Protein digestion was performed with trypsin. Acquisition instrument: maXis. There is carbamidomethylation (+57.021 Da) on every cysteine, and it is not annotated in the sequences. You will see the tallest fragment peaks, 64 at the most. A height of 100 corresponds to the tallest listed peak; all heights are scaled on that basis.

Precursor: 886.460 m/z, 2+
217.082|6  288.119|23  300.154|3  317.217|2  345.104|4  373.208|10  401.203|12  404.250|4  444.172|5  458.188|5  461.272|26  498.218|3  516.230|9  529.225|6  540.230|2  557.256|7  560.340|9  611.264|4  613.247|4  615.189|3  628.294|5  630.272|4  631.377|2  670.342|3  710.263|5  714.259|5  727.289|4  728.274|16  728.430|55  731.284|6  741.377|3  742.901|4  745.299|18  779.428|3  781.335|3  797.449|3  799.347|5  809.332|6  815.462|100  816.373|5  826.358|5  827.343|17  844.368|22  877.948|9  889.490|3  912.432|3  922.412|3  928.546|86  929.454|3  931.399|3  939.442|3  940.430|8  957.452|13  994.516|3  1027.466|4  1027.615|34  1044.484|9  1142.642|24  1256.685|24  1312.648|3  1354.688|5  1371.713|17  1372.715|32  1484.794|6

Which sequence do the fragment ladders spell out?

The 2+ precursor at m/z 886.460 corresponds to a neutral mass of 1770.905 Da.

From a start of water plus a proton (19.018), the y ions read from the C-terminal end:
y? 317.217: +298.199 = an unassigned stretch
y? 404.250: +87.033 = S
y? 461.272: +57.022 = G
y? 560.340: +99.068 = V
y? 631.377: +71.037 = A
y? 728.430: +97.053 = P
y? 815.462: +87.032 = S
y? 928.546: +113.084 = L/I
y? 1027.615: +99.069 = V
y? 1142.642: +115.027 = D
y? 1256.685: +114.043 = N
y? 1371.713: +115.028 = D
y? 1484.794: +113.081 = L/I
Taking the last y ion from MH+ leaves 287.12 = a gap, perhaps T + W

The b series is read from the N-terminus and starts from a proton (1.007):
b2 217.082: +216.075 = a gap, perhaps D + T, or E + S
b3 288.119: +71.037 = A
b4 401.203: +113.084 = L/I
b5 516.230: +115.027 = D
b6 630.272: +114.042 = N
b7 745.299: +115.027 = D
b8 844.368: +99.069 = V
b9 957.452: +113.084 = L/I
b10 1044.484: +87.032 = S

Combined: [gap 216.075]ALDNDVLSPAVGS[gap 298.199]. These steps give only the mass of each gap. L stands for leucine or isoleucine, which have the same mass.

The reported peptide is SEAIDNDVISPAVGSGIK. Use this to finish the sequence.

216.075: SE, 216.075 by calculation
298.199: GIK, 298.200 by calculation
Total: 1770.900 Da calculated, 1770.905 Da from the precursor.

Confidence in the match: secure, 99%
Interpreted peaks:
217.082: b2+
288.119: b3+
300.154: internal AID
317.217: y3+
345.104: internal DND
373.208: a4+
401.203: b4+
404.250: y4+
444.172: internal DNDV
458.188: internal IDND
461.272: y5+
498.218: b5-H2O+
516.230: b5+
560.340: y6+
613.247: b6-NH3+
630.272: b6+
631.377: y7+
727.289: b7-H2O+
728.274: b7-NH3+
728.430: y8+
742.901: y15++
745.299: b7+
797.449: y9-H2O+
815.462: y9+
816.373: a8+
826.358: b8-H2O+
827.343: b8-NH3+
844.368: b8+
877.948: precursor-NH3++
928.546: y10+
929.454: a9+
939.442: b9-H2O+
940.430: b9-NH3+
957.452: b9+
1027.466: b10-NH3+
1027.615: y11+
1044.484: b10+
1142.642: y12+
1256.685: y13+
1354.688: y14-NH3+
1371.713: y14+
1484.794: y15+